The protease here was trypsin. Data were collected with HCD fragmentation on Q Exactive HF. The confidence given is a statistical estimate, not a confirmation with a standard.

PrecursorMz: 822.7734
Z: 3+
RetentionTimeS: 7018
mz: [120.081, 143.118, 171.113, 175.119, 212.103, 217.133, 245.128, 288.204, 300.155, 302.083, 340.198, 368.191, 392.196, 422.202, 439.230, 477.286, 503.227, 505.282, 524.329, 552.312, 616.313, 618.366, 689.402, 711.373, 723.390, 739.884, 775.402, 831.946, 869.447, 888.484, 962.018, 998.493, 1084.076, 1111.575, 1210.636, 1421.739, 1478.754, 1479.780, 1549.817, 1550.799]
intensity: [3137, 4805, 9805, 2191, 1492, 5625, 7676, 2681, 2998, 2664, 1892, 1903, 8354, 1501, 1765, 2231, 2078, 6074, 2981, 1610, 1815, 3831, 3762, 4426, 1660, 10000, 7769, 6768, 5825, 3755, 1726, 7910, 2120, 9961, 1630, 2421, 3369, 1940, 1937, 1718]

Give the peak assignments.
175.119: y1, 288.204: y2, 524.329: y4, 869.447: y7, 998.493: y8, 1111.575: y9, 1210.636: y10, 1421.739: y12, 711.373: y12++, 1478.754: y13, 739.884: y13++, 1549.817: y14, 775.402: y14++, 831.946: y15++, 888.484: y16++, 962.018: y17++, 1084.076: y19++, 171.113: b2, 300.155: b3, 143.118: a2, 212.103: internal PN, 217.133: internal PF-CO, 245.128: internal PF, 368.191: internal GPNV, 392.196: internal PFF, 505.282: internal PFFL, 618.366: internal PFFLL, 689.402: internal PFFLLA, 120.081: imm(F)

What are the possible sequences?
1) VAEPFFLLAGPNVIESEEHVLR (confidence 0.99)

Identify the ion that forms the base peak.
The ion observed at m/z 739.884 is y13++. It represents the last 13 residues (GPNVIESEEHVLR), charge 2+.

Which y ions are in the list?
y1, y2, y4, y7, y8, y9, y10, y12, y13, y14, y15, y16, y17 and y19.